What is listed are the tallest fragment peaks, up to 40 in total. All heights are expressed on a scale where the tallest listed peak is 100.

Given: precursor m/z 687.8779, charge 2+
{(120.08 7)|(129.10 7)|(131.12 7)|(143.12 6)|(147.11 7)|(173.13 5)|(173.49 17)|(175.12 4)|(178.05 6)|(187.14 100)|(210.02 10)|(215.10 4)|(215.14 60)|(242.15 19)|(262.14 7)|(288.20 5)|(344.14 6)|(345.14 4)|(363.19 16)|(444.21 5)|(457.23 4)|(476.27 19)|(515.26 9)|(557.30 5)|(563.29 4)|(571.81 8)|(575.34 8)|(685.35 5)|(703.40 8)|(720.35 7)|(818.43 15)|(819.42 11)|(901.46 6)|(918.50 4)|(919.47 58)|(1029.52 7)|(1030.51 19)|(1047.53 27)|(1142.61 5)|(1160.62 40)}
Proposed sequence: TILQTDQVLTDK
Probability: 99%
Share of listed intensity explained: 80%; Bond coverage: 10 of 11; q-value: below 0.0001; From protein: Guanylate-binding protein 5 (Gbp5, Q8CFB4); Residues: 473-484; Taxon: Mus musculus; Stretches of unproven order: T1-I2
Peaks accounted for:
129.10  y(1)-H2O
147.11  y(1)
187.14  a(2)
215.14  b(2)
242.15  internal LQ
262.14  y(2)
345.14  internal QTD
363.19  y(3)
444.21  internal TDQV
476.27  y(4)
515.26  y(9)-H2O(2+)
571.81  y(10)-H2O(2+)
575.34  y(5)
703.40  y(6)
818.43  y(7)
901.46  y(8)-H2O
919.47  y(8)
1029.52  y(9)-H2O
1030.51  y(9)-NH3
1047.53  y(9)
1142.61  y(10)-H2O
1160.62  y(10)

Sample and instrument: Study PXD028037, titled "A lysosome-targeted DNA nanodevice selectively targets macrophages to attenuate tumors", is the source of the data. The biological material was derived from Mus musculus. Proteins were proteolysed with trypsin. Instrument: Orbitrap Fusion Lumos; fragmentation: HCD.